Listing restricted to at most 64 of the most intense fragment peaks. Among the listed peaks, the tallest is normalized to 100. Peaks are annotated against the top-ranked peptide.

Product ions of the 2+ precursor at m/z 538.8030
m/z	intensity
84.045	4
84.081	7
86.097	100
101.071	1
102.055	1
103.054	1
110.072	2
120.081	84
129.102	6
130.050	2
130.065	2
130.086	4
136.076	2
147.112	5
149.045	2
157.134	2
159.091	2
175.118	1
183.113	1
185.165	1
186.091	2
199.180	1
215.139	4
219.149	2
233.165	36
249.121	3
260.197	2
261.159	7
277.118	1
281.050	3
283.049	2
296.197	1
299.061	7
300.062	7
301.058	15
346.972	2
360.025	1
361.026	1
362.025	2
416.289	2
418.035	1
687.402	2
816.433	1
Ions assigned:
147.112  y1+ +K
260.197  y2+ +L
416.289  y4+ +GV
687.402  y7+ +EAA
816.433  y8+ +E
261.159  b2+ +IF
129.102  y1-H2O+
130.086  y1-NH3+
233.165  a2+
249.121  int. FE-CO
277.118  int. FE
84.045  Imm-E-H2O
84.081  Imm-K-NH3
86.097  Imm-L/I
102.055  Imm-E
120.081  Imm-F
Candidates, best first:
1. IFEEAAGVLK, probability 0.98
PTMs: none
Elemental formula: C50H81N11O15
Monoisotopic mass: 1075.5914 Da
Matched intensity: 79%
Backbone bonds with an ion: 5 of 9
Neutral mass: 1075.591 Da
Order taken from the database: I1-F2, E4-A6, G7-V8

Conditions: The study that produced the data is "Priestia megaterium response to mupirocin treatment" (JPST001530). Taxon: Priestia megaterium NBRC 15308 = ATCC 14581. Proteomic analysis of Priestia megaterium cells on a Q Exactive mass spectrometer. Recorded for this sample: strain: NBRC 15308 (ATCC 14581). The digestion used trypsin. Data were collected on Q Exactive.